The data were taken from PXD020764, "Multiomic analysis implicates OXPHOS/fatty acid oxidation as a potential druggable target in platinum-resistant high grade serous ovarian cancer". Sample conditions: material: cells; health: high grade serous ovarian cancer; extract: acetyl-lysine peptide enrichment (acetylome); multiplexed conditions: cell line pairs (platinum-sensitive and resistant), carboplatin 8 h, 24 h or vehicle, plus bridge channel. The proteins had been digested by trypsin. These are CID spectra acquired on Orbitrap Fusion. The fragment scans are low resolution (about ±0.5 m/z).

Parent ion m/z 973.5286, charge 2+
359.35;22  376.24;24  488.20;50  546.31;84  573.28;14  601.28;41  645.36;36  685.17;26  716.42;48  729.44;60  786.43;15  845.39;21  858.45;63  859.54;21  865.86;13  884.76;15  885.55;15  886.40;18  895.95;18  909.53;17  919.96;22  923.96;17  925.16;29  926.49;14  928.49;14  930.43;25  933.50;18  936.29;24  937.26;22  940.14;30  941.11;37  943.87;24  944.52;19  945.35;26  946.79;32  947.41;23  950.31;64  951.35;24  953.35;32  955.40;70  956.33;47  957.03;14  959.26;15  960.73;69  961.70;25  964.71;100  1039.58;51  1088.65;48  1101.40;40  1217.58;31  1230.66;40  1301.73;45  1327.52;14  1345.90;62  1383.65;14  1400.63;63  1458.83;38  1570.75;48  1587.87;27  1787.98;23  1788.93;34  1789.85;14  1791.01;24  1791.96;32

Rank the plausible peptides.
  [TMT6plex]-EEIQENEEAVK[Acetyl]K[TMT6plex] (secure)

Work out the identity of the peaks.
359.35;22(b(1) or y(1)-NH3)  376.24;24(y(1))  488.20;50(b(2))  546.31;84(y(2))  573.28;14(a(3))  601.28;41(b(3))  645.36;36(y(3))  685.17;26(unassigned)  716.42;48(y(4))  729.44;60(b(4))  786.43;15(unassigned)  845.39;21(y(5))  858.45;63(b(5))  859.54;21(b(5) iso1)  865.86;13(unassigned)  884.76;15(unassigned)  885.55;15(unassigned)  886.40;18(unassigned)  895.95;18(unassigned)  909.53;17(unassigned)  919.96;22(unassigned)  923.96;17(unassigned)  925.16;29(unassigned)  926.49;14(unassigned)  928.49;14(unassigned)  930.43;25(unassigned)  933.50;18(unassigned)  936.29;24(unassigned)  937.26;22(unassigned)  940.14;30(unassigned)  941.11;37(unassigned)  943.87;24(unassigned)  944.52;19(a(6))  945.35;26(unassigned)  946.79;32(unassigned)  947.41;23(unassigned)  950.31;64(unassigned)  951.35;24(unassigned)  953.35;32(unassigned)  955.40;70(unassigned)  956.33;47(unassigned)  957.03;14(unassigned)  959.26;15(unassigned)  960.73;69(unassigned)  961.70;25(unassigned)  964.71;100(precursor-H2O++)  1039.58;51(unassigned)  1088.65;48(y(7))  1101.40;40(b(7))  1217.58;31(y(8))  1230.66;40(b(8))  1301.73;45(b(9))  1327.52;14(unassigned)  1345.90;62(y(9))  1383.65;14(b(10)-NH3)  1400.63;63(b(10))  1458.83;38(y(10))  1570.75;48(b(11))  1587.87;27(y(11))  1787.98;23(unassigned)  1788.93;34(unassigned)  1789.85;14(unassigned)  1791.01;24(unassigned)  1791.96;32(unassigned)